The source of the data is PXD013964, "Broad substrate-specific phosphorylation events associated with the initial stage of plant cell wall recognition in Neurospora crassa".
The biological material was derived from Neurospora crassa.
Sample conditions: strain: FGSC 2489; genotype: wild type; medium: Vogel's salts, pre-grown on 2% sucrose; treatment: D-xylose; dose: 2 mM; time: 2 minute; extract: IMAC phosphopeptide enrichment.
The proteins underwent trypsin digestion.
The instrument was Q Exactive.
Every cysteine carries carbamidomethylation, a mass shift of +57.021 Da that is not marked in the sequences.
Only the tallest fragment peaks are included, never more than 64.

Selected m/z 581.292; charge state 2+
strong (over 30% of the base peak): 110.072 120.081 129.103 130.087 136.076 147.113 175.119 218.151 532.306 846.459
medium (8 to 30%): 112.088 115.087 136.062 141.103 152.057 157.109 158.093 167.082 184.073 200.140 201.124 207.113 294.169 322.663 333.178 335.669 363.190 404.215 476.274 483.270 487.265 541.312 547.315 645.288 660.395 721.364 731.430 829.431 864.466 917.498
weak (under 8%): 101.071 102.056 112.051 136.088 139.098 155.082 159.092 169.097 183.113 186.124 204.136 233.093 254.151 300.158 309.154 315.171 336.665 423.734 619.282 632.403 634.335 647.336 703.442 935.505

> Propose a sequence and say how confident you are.
RHS[Phospho]LALADAK (0.99)

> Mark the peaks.
110.072 -> imm. H; 112.088 -> imm. R-NH3; 129.103 -> y1-H2O; 130.087 -> y1-NH3; 147.113 -> y1; 200.140 -> y2-H2O; 201.124 -> y2-NH3; 218.151 -> y2; 294.169 -> b2; 300.158 -> LAD internal; 315.171 -> y3-H2O; 333.178 -> y3; 363.190 -> b3-H3PO4; 404.215 -> y4; 423.734 -> b8-H3PO4^2; 476.274 -> b4-H3PO4; 532.306 -> precursor-H3PO4^2; 547.315 -> b5-H3PO4; 645.288 -> b5; 660.395 -> b6-H3PO4; 731.430 -> b7-H3PO4; 846.459 -> b8-H3PO4; 917.498 -> b9-H3PO4

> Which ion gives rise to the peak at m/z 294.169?
The peak at m/z 294.169 is the ion b2, which here means the first 2 residues (RH), charge 1+.